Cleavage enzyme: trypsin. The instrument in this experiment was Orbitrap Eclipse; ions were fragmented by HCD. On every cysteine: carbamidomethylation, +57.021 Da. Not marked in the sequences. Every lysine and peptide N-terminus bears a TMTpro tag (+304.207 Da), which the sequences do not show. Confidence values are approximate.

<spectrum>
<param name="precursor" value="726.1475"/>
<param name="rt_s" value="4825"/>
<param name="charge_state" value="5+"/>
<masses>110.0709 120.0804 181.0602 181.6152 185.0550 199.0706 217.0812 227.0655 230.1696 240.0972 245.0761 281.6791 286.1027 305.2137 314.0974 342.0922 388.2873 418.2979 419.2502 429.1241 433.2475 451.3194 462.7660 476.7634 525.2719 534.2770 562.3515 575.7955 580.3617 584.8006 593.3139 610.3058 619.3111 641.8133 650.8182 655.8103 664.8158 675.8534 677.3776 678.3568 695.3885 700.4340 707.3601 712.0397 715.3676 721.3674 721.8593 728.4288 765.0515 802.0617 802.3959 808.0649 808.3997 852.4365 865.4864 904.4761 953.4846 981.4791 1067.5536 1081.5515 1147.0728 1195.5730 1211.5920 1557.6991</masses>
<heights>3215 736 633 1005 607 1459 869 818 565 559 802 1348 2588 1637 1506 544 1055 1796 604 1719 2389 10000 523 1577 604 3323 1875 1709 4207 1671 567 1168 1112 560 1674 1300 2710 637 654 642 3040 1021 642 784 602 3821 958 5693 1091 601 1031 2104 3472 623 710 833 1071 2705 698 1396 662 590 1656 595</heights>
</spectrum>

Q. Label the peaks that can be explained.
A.
451.3194 → y1 +K
580.3617 → y2 +E
695.3885 → y3 +D
418.2979 → b1 +L
728.4288 → b3 +YF
865.4864 → b4 +H
433.2475 → b4²⁺
476.7634 → b5²⁺ +S
1067.5536 → b6 +D
534.2770 → b6²⁺
584.8006 → b7²⁺ +T
664.8158 → b8²⁺ +C
904.4761 → b12²⁺
678.3568 → b14³⁺ +PQ
1081.5515 → b15²⁺ +E
1147.0728 → b16²⁺ +M
765.0515 → b16³⁺
1211.5920 → b17²⁺ +E
808.0649 → b17³⁺
562.3515 → y2-H2O
281.6791 → y2-H2O²⁺
677.3776 → y3-H2O
525.2719 → b6-H2O²⁺
575.7955 → b7-H2O²⁺
655.8103 → b8-H2O²⁺
700.4340 → a3
199.0706 → internal DT-H2O
217.0812 → internal DT
227.0655 → internal ED-H2O
245.0761 → internal ED
110.0709 → imm(H)
120.0804 → imm(F)
305.2137 → cleaved tag
808.3997 → b17³⁺ 13C

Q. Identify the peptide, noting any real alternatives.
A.
- LYFHSDTCLPLRPQEMEVDS(ph)EDEK - 0.99

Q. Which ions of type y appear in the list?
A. y1, y2 and y3.